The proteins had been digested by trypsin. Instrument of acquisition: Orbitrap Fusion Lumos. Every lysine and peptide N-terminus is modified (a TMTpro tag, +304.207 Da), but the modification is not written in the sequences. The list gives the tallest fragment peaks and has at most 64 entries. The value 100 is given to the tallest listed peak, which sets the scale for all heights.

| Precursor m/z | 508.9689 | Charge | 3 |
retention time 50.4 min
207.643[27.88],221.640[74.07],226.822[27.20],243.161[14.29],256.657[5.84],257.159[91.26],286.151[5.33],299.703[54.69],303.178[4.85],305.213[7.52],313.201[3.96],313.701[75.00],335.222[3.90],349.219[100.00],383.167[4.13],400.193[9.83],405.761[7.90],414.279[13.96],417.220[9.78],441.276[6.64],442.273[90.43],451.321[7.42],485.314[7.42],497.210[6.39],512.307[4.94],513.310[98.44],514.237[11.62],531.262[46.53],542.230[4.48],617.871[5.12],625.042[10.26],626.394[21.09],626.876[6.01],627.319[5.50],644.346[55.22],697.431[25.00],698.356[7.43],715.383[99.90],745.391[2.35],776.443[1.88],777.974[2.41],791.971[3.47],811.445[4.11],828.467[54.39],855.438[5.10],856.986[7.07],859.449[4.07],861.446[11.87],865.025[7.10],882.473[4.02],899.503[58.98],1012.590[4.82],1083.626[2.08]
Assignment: HALALAINNQR, 99%
Molecular formula: C60[13C]7H114N20[15N]2O18; Calculated monoisotopic mass: 1523.8857 Da; Mass error: -0.5 ppm; Backbone bonds with an ion: 9 of 10; Precursor neutral mass: 1523.885 Da
Peak assignments: 349.219 [b4 2+], 715.383 [y6], 513.310 [b2], 257.159 [b2 2+], 442.273 [b1], 313.701 [b3 2+], 221.640 [b1 2+], 899.503 [y8], 644.346 [y5], 828.467 [y7], 531.262 [y4], 697.431 [b4], 626.394 [b3], 414.279 [a1], 514.237 [y4-NH3], 400.193 [y3-NH3], 417.220 [y3], 405.761 [b5 2+], 305.213 [cleaved tag], 698.356 [y6-NH3], 485.314 [a2], 441.276 [b6 2+], 627.319 [y5-NH3], 286.151 [y2-NH3], 303.178 [y2], 1012.590 [y9], 811.445 [y7-NH3], 882.473 [y8-NH3], 1083.626 [y10]